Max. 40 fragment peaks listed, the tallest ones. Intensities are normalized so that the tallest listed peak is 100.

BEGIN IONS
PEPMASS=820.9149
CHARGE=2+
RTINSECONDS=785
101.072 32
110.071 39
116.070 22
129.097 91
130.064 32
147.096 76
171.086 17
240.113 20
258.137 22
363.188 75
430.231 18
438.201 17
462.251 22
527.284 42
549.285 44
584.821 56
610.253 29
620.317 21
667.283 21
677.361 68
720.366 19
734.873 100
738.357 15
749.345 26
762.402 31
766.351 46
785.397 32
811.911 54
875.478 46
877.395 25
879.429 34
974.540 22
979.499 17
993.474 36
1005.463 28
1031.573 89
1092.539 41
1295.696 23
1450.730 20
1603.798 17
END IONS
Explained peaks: 363.188 (y3) | 462.251 (y4) | 549.285 (y5) | 762.402 (y7) | 875.478 (y8) | 974.540 (y9) | 1031.573 (y10) | 584.821 (y11^2) | 677.361 (y14^2) | 734.873 (y15^2) | 785.397 (y16^2) | 610.253 (b7) | 667.283 (b8) | 766.351 (b9) | 879.429 (b10) | 993.474 (b11) | 1092.539 (b12) | 1450.730 (y15-H2O) | 738.357 (a9) | 811.911 (prec-H2O^2) | 110.071 (immonium H)
Possible identities:
#1 ATN[Deamidated]GGAHGVINVSVSEK (confidence 0.99)
Mods: deamidation on N3 | Elemental formula: C68H113N21O26 | Mass error: -0.8 ppm | Bonds covered: 12 of 16 | Neutral mass: 1639.815 Da

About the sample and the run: Proteolysis: trypsin.